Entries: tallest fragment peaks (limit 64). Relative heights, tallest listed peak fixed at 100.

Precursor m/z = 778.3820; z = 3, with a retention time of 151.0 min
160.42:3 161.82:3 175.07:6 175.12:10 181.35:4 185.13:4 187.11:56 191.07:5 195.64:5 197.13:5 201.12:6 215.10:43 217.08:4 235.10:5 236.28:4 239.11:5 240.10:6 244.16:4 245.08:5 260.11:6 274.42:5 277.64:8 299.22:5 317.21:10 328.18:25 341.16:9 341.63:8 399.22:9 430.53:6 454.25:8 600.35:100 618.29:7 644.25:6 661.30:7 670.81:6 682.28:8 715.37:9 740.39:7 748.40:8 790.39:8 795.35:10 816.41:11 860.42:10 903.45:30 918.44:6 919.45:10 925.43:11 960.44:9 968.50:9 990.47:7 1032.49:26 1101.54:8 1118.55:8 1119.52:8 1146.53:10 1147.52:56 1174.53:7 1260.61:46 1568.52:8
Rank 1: DVIASSMQQILDESTDPWGIK
Probability correct: 99%
Molecular formula: C101H161N25O36S; Theoretical neutral mass: 2332.1257 Da; Mass error: -0.6 ppm
Fragment ions:
600.35	y5+
187.11	a2+
1147.52	y10+
1260.61	y11+
215.10	b2+
903.45	y8+
1032.49	y9+
328.18	b3+
816.41	y7+
317.21	y3+
715.37	y6+
399.22	b4+
341.16	int PWG
960.44	b9+
454.25	int PWGI
260.11	int MQ
175.07	int SS
245.08	int DE
185.13	int IA
217.08	int ES

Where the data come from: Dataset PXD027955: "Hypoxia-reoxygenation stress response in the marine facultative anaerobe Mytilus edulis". The biological material was derived from Mytilus edulis. Sample details: material: digestive gland mitochondria; extract: phosphoprotein enrichment; treatment: normoxic control. Protein cleavage by trypsin. Recorded on Q Exactive.